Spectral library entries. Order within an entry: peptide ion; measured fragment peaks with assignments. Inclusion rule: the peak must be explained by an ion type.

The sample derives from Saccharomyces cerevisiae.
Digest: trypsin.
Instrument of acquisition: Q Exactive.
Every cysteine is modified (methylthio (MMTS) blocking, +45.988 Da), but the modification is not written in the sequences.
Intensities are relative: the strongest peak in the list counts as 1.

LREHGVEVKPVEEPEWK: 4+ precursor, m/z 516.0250
147.112 (0.62) "y1+"
159.091 (1.00) "immonium W"
169.133 (0.41) "int. PV-CO"
197.128 (0.30) "int. PV"
227.102 (0.30) "int. EP"
268.650 (0.25) "b4++"
297.159 (0.36) "b5++"
316.164 (0.13) "y2-NH3+"
333.192 (0.91) "y2+"
346.694 (0.30) "b6++"
411.216 (0.61) "b7++"
458.731 (0.65) "y7++"
460.748 (0.14) "b8++"
536.288 (0.32) "b4+"
559.284 (0.80) "y4+"
593.310 (0.43) "b5+"
688.328 (0.11) "y5+"
751.900 (0.24) "b13++"
799.371 (0.27) "y6-H2O+"
817.373 (0.34) "y6+"
821.422 (0.41) "b7+"
916.449 (0.42) "y7+"
920.494 (0.33) "b8+"
1013.493 (0.49) "y8+"
1048.578 (0.13) "b9+"
Confidence in the match: 99%